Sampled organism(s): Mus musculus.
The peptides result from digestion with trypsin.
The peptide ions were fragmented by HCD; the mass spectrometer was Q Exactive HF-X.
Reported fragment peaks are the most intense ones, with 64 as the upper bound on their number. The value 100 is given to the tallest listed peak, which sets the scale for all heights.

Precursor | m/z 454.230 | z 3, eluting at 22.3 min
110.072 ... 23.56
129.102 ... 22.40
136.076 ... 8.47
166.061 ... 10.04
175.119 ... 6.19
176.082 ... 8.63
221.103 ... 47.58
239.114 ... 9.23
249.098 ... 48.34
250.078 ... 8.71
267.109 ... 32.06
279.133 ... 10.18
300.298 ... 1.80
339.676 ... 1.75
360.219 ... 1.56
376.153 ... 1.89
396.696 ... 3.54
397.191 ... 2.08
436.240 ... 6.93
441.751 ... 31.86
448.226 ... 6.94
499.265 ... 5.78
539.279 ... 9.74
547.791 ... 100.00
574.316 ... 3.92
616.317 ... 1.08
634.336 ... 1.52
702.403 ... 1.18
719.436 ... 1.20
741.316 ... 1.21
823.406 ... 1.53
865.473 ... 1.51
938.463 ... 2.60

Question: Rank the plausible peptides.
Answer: EHPDYKYRPR, probability 0.99

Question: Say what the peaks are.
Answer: 175.119 = y1+ +R, 719.436 = y5+, 360.219 = y5++, 441.751 = y6++ +Y, 499.265 = y7++ +D, 547.791 = y8++ +P, 616.317 = y9++ +H, 267.109 = b2+ +EH, 574.316 = y4-NH3+, 702.403 = y5-NH3+, 865.473 = y6-NH3+, 539.279 = y8-NH3++, 249.098 = b2-H2O+, 239.114 = a2+, 448.226 = precursor-H2O+++, 376.153 = int. PDY, 823.406 = int. PDYKYR, 110.072 = imm. H, 136.076 = imm. Y

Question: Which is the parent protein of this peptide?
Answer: Transcription factor SOX-14 (Sox14, Q04892), residues 71 to 80 (other genes whose proteins hold it: 3).

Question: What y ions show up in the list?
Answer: y1, y5, y6, y7, y8 and y9.